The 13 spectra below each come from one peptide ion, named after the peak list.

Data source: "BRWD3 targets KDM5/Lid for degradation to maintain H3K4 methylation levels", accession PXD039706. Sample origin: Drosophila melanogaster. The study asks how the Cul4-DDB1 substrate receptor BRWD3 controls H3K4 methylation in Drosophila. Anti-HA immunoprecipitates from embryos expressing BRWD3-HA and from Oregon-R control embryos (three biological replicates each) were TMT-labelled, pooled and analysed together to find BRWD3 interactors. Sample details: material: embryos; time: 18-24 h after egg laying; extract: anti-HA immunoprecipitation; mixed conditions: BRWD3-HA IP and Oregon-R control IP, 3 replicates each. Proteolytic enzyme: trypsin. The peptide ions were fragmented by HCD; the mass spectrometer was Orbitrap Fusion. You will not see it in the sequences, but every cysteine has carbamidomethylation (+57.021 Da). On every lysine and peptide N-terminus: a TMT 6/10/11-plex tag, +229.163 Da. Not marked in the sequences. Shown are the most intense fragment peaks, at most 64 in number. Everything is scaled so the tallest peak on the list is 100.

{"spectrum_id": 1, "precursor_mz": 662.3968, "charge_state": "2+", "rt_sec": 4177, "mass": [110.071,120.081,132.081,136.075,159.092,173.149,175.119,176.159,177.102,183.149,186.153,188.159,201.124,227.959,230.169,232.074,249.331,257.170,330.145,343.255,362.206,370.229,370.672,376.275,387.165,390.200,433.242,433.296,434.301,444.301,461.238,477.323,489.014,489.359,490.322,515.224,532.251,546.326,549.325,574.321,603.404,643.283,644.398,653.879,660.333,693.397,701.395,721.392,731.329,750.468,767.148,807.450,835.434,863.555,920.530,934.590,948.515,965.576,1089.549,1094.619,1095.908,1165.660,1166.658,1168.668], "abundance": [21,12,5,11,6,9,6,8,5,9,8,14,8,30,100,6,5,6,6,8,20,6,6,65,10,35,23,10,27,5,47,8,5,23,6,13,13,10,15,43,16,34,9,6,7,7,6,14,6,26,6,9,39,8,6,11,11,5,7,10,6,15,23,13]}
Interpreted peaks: tag ion 230.169 | y1 376.275 | b2 461.238 | b3 574.321 | b5 835.434 | b1 390.200 | y4 750.468 | a2 433.242 | y2 489.359 | a1 362.206 | y3 603.404 | b4 721.392 | immonium F 120.081 | y6 934.590 | b6 948.515 | a3 546.326 | y5 863.555 | a4 693.397 | parent-NH3(2+) 653.879
Best candidate: CAIFNIK
How sure: 99%
Error: +0.3 ppm

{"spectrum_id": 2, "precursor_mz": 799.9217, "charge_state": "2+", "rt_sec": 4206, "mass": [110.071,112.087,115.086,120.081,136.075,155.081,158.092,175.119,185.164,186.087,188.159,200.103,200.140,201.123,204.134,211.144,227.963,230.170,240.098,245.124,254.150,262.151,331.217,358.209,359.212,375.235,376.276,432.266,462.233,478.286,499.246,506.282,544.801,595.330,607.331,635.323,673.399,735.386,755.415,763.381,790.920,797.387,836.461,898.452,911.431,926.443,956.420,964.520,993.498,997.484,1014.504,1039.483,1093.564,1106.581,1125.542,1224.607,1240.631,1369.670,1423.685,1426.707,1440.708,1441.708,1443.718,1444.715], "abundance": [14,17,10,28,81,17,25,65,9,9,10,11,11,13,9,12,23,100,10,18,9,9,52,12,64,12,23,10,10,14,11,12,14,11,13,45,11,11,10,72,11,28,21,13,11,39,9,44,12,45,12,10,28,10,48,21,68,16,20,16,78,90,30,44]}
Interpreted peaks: tag ion 230.170 | immonium Y 136.075 | b4 763.381 | y10 1240.631 | y1 175.119 | b1 359.212 | a1 331.217 | b7 1125.542 | b3 635.323 | b6 997.484 | y8 964.520 | b5 926.443 | immonium F 120.081 | y9 1093.564 | y1-NH3 158.092 | y7 836.461 | b8 1224.607 | y2-NH3 245.124 | immonium R-NH3 112.087 | a2 478.286 | a3 607.331 | int(LS) 201.123 | a5 898.452 | y3 375.235 | y3-NH3 358.209 | b2 506.282 | y6 673.399 | parent-H2O(2+) 790.920 | a4 735.386 | int(AQ) 200.103 | int(YAQV) 462.233 | y2 262.151
Best candidate: EFEQYAQVLSR
How sure: 99%
Error: -0.9 ppm

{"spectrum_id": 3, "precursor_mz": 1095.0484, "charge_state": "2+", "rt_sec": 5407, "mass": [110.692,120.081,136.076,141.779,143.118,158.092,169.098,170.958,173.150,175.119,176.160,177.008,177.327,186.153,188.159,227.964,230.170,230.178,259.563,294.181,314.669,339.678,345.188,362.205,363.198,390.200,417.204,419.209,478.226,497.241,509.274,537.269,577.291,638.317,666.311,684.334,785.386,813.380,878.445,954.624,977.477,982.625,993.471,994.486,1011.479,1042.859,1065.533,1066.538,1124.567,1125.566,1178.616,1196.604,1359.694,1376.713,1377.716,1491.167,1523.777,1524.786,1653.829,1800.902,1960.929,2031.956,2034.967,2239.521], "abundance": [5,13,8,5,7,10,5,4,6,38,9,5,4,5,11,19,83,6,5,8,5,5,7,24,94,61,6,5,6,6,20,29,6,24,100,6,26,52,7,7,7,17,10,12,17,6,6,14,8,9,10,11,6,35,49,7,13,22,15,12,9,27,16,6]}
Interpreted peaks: b3 666.311 | y3 363.198 | tag ion 230.170 | b1 390.200 | b4 813.380 | y13 iso1 1377.716 | y1 175.119 | y13 1376.713 | b2 537.269 | a4 785.386 | a3 638.317 | a1 362.205 | y14 iso1 1524.786 | a2 509.274 | b6 1011.479 | y14 1523.777 | immonium F 120.081 | y9 994.486 | y11 1178.616 | b6-H2O 993.471 | y1-NH3 158.092 | b7 iso1 1125.566 | b7 1124.567 | y3-H2O 345.188 | y13-NH3 1359.694 | y5 577.291 | y4 478.226 | y10 1065.533
Best candidate: CFEFPTIANGFVVDSTR
How sure: 99%
Error: -0.2 ppm

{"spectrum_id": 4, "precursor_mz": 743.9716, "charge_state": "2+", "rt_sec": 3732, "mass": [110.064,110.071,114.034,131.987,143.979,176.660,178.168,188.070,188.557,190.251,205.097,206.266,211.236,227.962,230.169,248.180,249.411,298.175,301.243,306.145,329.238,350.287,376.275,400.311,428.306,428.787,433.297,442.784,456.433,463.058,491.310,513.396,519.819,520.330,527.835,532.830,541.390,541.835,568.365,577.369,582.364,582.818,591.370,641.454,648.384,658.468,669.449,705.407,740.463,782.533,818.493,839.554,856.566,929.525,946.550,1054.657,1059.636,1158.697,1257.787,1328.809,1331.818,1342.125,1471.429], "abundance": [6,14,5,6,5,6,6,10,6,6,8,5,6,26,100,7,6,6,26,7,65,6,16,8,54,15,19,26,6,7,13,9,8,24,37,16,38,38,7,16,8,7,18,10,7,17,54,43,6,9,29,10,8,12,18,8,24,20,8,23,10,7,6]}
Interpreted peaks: tag ion 230.169 | b1 329.238 | b4 669.449 | b2 428.306 | y5 705.407 | b3 541.390 | y6 818.493 | a1 301.243 | y3 520.330 | y8 1059.636 | y9 1158.697 | y2 433.297 | y7 946.550 | y1 376.275 | y7-NH3 929.525 | b6 839.554 | a4 641.454 | a3 513.396 | b5 782.533 | a2 400.311 | y4 648.384
Best candidate: VVIQLGQSGK
How sure: 99%
Error: +0.1 ppm

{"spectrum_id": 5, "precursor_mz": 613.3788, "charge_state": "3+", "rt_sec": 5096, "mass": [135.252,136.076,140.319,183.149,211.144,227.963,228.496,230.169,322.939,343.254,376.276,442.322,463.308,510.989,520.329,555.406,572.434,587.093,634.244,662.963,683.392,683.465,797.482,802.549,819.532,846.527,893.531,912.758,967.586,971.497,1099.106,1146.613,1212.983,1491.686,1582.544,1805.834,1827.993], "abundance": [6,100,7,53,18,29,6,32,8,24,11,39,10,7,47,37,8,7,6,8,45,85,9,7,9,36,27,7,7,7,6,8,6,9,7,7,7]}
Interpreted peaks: immonium Y 136.076 | b4 683.465 | int(PI-CO) 183.149 | y3 520.329 | y4 683.392 | b2 442.322 | b3 555.406 | b5 846.527 | tag ion 230.169 | y6 893.531 | b1 343.254 | int(PI) 211.144 | y1 376.276 | y2 463.308
Best candidate: LVLQYVPIYGSK
How sure: 99%
Error: +1.5 ppm

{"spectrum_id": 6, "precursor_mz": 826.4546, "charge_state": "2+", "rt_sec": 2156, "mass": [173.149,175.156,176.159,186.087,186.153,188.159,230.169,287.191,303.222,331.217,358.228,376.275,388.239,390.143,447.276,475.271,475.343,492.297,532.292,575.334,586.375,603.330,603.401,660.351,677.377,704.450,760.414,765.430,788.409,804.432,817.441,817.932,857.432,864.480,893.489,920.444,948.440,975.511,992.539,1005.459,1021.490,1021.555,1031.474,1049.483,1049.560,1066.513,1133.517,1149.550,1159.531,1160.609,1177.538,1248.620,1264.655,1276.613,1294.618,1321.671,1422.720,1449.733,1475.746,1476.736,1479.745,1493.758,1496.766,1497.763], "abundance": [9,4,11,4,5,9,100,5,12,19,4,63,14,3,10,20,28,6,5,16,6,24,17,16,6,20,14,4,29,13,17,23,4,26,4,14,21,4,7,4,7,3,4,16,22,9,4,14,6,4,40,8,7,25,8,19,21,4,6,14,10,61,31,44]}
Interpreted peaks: tag ion 230.169 | y1 376.275 | parent-H2O(2+) 817.441 | b3 532.292 | b1 358.228 | y8 893.489 | y6 765.430 | y10 1021.555
Best candidate: QSSVGAGAGASSSK
How sure: 90%
Error: +0.2 ppm

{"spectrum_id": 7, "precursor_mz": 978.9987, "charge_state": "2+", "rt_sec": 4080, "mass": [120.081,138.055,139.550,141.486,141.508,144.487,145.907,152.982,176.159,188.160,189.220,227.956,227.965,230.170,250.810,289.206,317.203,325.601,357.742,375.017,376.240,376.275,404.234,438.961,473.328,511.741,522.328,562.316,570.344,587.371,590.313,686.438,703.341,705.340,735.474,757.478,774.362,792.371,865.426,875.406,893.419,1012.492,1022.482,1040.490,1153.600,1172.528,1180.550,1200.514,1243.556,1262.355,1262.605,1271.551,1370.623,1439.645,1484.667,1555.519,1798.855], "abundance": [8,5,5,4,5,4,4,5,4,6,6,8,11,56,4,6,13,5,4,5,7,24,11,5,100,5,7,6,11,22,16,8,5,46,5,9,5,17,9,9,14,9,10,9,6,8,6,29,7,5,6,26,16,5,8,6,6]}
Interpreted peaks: y2 473.328 | tag ion 230.170 | b4 705.340 | b8 1200.514 | b9 1271.551 | y1 376.275 | y3 587.371 | b5 792.371 | b10 1370.623 | b3 590.313 | b6 893.419 | b1 317.203 | b2 404.234 | y3-NH3 570.344 | b7-H2O 1022.482 | a6 865.426 | b7 1040.490 | y5 757.478 | b6-H2O 875.406 | a7 1012.492 | immonium F 120.081 | b11 1484.667 | a8 1172.528 | y4 686.438 | a2 376.240 | a9 1243.556 | a1 289.206 | a3 562.316 | b5-H2O 774.362
Best candidate: SSWDSTFCAVNPK
How sure: 99%
Error: +0.6 ppm

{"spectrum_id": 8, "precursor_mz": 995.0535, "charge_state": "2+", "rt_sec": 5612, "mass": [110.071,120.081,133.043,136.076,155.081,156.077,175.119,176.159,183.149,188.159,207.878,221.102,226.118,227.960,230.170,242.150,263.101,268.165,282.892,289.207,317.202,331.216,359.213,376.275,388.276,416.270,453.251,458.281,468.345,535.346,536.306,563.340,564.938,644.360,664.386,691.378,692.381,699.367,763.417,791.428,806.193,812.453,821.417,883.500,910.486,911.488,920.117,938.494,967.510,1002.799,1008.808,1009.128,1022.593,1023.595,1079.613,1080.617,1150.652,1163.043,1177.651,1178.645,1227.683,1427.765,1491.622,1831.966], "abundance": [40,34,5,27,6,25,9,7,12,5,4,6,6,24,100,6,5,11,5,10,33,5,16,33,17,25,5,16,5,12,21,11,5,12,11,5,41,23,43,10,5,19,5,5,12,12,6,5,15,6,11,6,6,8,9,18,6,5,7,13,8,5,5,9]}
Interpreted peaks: tag ion 230.170 | b5 763.417 | b4 692.381 | immonium F 120.081 | b1 317.202 | y1 376.275 | immonium Y 136.076 | b2 416.270 | y3 699.367 | y2 536.306 | y4 812.453 | a2 388.276 | b7 967.510 | b6 iso1 911.488 | b6 910.486 | a3 535.346 | int(GPI) 268.165 | b3 563.340 | a4 664.386 | a1 289.207 | y7 1079.613 | b9 1177.651 | y6 1022.593 | int(GP) 155.081 | immonium C(cam) 133.043
Best candidate: SVFEAFGPILYCK
How sure: 99%
Error: +3.9 ppm

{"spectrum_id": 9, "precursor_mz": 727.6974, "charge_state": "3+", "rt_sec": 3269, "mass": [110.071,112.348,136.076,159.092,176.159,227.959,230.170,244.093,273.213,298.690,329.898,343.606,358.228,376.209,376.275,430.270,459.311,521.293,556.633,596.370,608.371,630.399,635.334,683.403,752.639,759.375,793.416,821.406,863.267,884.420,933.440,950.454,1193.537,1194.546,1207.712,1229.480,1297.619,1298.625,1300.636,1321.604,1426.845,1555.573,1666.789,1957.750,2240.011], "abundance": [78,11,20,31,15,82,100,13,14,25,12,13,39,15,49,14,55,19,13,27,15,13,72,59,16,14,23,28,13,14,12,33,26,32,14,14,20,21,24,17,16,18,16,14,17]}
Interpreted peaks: tag ion 230.170 | immonium H 110.071 | b3 635.334 | y4-CH4SO 683.403 | y2-CH4SO 459.311 | y1 376.275 | b1 358.228 | b5 950.454 | b7 iso1 1194.546 | immonium W 159.092 | b4 821.406 | y3-CH4SO 596.370 | b7 1193.537 | a4 793.416 | immonium Y 136.076 | b2 521.293 | b8 1321.604 | b5-NH3 933.440
Best candidate: QYNWEQDQISHM[Oxidation]K
How sure: 99%
Error: -1.0 ppm

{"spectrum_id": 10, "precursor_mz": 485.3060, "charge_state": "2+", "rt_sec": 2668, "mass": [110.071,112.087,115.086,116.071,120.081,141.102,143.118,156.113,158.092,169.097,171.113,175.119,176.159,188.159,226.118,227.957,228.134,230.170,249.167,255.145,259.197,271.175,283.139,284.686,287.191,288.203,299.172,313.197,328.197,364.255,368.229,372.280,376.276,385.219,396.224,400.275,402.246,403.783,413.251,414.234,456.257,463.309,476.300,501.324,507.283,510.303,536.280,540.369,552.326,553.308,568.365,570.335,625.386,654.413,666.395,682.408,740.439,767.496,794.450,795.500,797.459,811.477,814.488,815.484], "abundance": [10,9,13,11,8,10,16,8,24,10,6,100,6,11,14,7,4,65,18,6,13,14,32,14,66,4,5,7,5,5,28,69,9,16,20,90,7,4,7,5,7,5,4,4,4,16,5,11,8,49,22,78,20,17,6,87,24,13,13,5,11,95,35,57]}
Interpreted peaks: y1 175.119 | b2 400.275 | b6 682.408 | y6 570.335 | a2 372.280 | b1 287.191 | tag ion 230.170 | y6-NH3 553.308 | int(PAGG) 283.139 | y1-NH3 158.092 | b4 568.365 | int(PAGGI) 396.224 | b5 625.386 | a6 654.413 | y4-NH3 385.219 | int(GI-CO) 143.118 | int(PAG) 226.118 | y2-NH3 271.175 | a1 259.197 | a4 540.369 | int(PA) 169.097 | int(PA-CO) 141.102 | immonium R-NH3 112.087 | y5-NH3 456.257 | y4 402.246 | int(GI) 171.113 | y7-NH3 666.395 | y3-NH3 328.197 | int(AGGI) 299.172 | parent-H2O(2+) 476.300 | y2 288.203 | int(GGI) 228.134
Best candidate: GIPAGGIR
How sure: 99%
Error: +0.5 ppm

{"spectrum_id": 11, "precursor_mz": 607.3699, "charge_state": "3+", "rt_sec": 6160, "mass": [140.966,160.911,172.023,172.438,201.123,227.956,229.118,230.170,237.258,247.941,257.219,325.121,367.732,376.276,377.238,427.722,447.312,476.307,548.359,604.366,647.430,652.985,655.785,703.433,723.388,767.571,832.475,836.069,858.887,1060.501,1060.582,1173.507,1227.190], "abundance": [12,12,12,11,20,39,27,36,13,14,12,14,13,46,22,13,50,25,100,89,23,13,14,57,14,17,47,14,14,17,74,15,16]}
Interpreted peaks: y3 548.359 | b3 604.366 | b7 1060.582 | b4 703.433 | y2 447.312 | b5 832.475 | y1 376.276 | tag ion 230.170 | int(VE) 229.118 | b2 476.307 | y4 647.430 | b1 377.238 | int(VT) 201.123
Best candidate: FVQVEIDLVTAK
How sure: 99%
Error: +1.0 ppm

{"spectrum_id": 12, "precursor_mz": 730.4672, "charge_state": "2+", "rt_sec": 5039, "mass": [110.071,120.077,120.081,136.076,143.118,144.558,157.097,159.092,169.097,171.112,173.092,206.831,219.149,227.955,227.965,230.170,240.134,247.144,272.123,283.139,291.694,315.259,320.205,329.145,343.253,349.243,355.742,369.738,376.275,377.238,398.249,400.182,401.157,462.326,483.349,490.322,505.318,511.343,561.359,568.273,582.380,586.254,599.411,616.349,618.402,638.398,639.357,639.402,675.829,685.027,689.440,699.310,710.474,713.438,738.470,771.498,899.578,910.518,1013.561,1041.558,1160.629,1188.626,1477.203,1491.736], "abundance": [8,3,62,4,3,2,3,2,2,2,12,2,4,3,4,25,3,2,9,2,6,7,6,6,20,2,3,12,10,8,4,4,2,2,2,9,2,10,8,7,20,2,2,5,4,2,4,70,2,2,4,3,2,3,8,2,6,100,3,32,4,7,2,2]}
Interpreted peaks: immonium F 120.081 | tag ion 230.170 | y1 376.275 | b2 490.322 | b1 377.238 | b3 561.359 | y6 899.578 | y4 689.440 | y3 618.402 | y2 505.318 | a1 349.243 | b5 771.498 | a2 462.326
Best candidate: FLAPLALEK
How sure: 99%
Error: -1.2 ppm

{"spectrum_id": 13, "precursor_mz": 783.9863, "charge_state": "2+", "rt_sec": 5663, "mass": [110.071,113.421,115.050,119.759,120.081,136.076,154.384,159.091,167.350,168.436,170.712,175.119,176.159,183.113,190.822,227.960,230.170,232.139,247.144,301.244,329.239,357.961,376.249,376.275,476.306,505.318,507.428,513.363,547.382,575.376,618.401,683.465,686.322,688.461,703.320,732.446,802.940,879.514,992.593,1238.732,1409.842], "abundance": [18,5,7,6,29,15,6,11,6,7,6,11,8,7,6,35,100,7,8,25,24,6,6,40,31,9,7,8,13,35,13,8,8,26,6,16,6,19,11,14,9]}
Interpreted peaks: tag ion 230.170 | y1 376.275 | b3 575.376 | b2 476.306 | immonium F 120.081 | b4 688.461 | a1 301.244 | b1 329.239 | y5 879.514 | y4 732.446 | y8 1238.732 | y3 618.401 | a3 547.382 | y6 992.593 | y2 505.318 | int(FV) 247.144
Best candidate: VFVIFNLEK
How sure: 99%
Error: -0.4 ppm